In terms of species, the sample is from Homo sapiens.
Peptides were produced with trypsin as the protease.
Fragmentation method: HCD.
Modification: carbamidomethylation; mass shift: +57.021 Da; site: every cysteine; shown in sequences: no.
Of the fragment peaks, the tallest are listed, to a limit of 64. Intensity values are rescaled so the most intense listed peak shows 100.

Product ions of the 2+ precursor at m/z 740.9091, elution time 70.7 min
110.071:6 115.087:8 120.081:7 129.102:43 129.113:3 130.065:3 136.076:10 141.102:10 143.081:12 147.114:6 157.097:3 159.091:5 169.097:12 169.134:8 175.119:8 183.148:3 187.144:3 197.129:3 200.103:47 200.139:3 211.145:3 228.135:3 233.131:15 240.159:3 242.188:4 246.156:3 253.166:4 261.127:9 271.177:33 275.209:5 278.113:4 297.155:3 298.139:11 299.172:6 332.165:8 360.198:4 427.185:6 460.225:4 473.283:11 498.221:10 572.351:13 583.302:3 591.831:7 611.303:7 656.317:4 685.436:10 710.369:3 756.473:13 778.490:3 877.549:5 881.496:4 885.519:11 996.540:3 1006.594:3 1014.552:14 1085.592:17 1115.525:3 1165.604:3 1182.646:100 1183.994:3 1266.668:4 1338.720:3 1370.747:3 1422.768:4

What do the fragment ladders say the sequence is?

In neutral form, the 2+ precursor at m/z 740.9091 has a mass of 1479.804 Da.

y series, read from the C-terminus, beginning at water plus a proton (19.018):
y1 175.119: +156.101 = R
y3 360.198: +185.079 = possibly A + N, or G + Q
y4 473.283: +113.085 = L/I
y5 572.351: +99.068 = V
y6 685.436: +113.085 = L/I
y7 756.473: +71.037 = A
y8 885.519: +129.046 = E
y9 1014.552: +129.033 = E
y10 1085.592: +71.040 = A
y11 1182.646: +97.054 = P
Spacing between the final y ion and MH+: 298.16 = an unassigned stretch

b series, N-terminal residue first, counted from a proton (1.007):
b2 143.081: +142.074 = perhaps A + A
b3 200.103: +57.022 = G
b4 299.172: +99.069 = V

Reading, N- to C-terminus: (142.074 Da)GVPAEEALVL(185.079 Da)R (unresolved stretches are given as masses). Each L may be isoleucine.

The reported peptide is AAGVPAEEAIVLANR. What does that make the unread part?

142.074 Da is AA, whose residues add up to 142.074.
185.079 Da is AN, whose residues add up to 185.080.
Peptide mass: 1479.805 Da (calculated).

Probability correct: 0.99
Ion assignments: a2 115.09 | internal GV-CO 129.10 | Imm-R 129.11 | internal PA-CO 141.10 | b2 143.08 | internal GV 157.10 | internal PA 169.10 | internal VP-CO 169.13 | y1 175.12 | internal VP 197.13 | b3 200.10 | internal AGV 228.14 | a4 271.18 | internal PAE 298.14 | b4 299.17 | y3 360.20 | internal PAEE 427.19 | y4 473.28 | internal PAEEA 498.22 | y5 572.35 | y11^2+ 591.83 | internal PAEEAI 611.30 | y6 685.44 | y7 756.47 | y8 885.52 | y9-H2O 996.54 | y9 1014.55 | y10 1085.59 | y11 1182.65